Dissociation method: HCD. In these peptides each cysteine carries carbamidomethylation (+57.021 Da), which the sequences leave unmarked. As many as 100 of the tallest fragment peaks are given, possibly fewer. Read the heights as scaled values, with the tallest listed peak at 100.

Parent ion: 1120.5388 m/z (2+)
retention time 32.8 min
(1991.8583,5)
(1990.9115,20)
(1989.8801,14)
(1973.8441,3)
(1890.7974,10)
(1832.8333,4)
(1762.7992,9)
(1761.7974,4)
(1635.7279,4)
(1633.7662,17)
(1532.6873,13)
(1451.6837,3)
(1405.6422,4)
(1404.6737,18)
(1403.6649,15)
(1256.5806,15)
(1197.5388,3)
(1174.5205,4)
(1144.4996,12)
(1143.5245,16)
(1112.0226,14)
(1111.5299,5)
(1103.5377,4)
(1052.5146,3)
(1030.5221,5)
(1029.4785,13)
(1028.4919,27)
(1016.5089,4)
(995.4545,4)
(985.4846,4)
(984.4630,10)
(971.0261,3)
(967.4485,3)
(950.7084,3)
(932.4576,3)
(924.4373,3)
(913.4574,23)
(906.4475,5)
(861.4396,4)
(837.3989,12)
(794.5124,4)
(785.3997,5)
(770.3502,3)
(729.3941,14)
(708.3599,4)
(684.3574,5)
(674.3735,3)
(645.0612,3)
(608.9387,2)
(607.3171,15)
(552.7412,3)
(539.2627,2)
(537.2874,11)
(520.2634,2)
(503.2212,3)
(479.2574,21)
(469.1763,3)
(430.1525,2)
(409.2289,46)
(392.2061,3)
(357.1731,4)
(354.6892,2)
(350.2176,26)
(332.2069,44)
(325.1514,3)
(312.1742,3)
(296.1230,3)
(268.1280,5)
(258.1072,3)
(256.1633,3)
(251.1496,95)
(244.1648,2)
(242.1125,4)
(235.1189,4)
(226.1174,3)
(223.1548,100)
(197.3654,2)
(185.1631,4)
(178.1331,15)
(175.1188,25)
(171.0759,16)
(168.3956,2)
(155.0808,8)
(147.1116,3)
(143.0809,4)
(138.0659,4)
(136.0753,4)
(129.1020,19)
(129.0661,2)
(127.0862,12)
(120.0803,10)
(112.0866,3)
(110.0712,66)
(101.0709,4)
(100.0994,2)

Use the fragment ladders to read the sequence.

The 2+ precursor at m/z 1120.5388 corresponds to a neutral mass of 2239.063 Da.

y ladder, read from the C-terminal end, beginning with water plus a proton (19.018):
y1 175.1188: +156.1010 = R
y2 312.1742: +137.0554 = H
y3 409.2289: +97.0547 = P
y4 537.2874: +128.0585 = Q
y5 684.3574: +147.0700 = F
y6 785.3997: +101.0423 = T
y7 913.4574: +128.0577 = Q
y8 1028.4919: +115.0345 = D
y9 1143.5245: +115.0326 = D
y11 1403.6649: +260.1404 = a gap that fits F + L/I (order open)
y13 1633.7662: +230.1013 = a gap that fits E + T, or M + V (order open)
Delta (MH+ - last y): 606.30 = a gap of unknown composition

Reading the b ions from the N-terminus, with a proton (1.007) as the start:
b2 251.1496: +250.1423 = a gap that fits H + L/I (order open)
b3 350.2176: +99.0680 = V
b4 479.2574: +129.0398 = E
b5 607.3171: +128.0597 = Q
b6 708.3599: +101.0428 = T
b7 837.3989: +129.0390 = E
b8 984.4630: +147.0641 = F

From b 984.4630, y 1143.5245 and the neutral mass: 113.09 = L/I

The steps fix [gap 250.1423]VEQTEFLDDQTFQPHR, where a mass stands for residues that they leave open. Each L may be isoleucine.

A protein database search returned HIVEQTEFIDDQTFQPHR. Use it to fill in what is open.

HI accounts for the 250.1423 gap (calc. 250.143).
Its calculated mass is 2239.066 Da, and the precursor gives 2239.063.

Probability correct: 99%
Peak annotations:
223.15,a2
251.15,b2
110.07,immonium H
409.23,y3
332.21,b3-H2O
1028.49,y8
350.22,b3
175.12,y1
913.46,y7
479.26,b4
1404.67,y11 M+1
1633.77,y13
1143.52,y9
1403.66,y11
607.32,b5
1256.58,y10
1112.02,precursor-NH3++
1989.88,y16
1532.69,y12
837.40,b7
537.29,y4
120.08,immonium F
984.46,b8
684.36,y5
785.40,y6
1111.53,precursor-H2O++
1761.80,y14
235.12,int. PH
995.45,y16++
357.17,int. VEQ
101.07,immonium Q
708.36,b6
312.17,y2
226.12,int. QP
112.09,immonium R-NH3
392.21,y3-NH3
967.45,b8-NH3
258.11,int. EQ
770.35,b13-NH3++
520.26,y4-NH3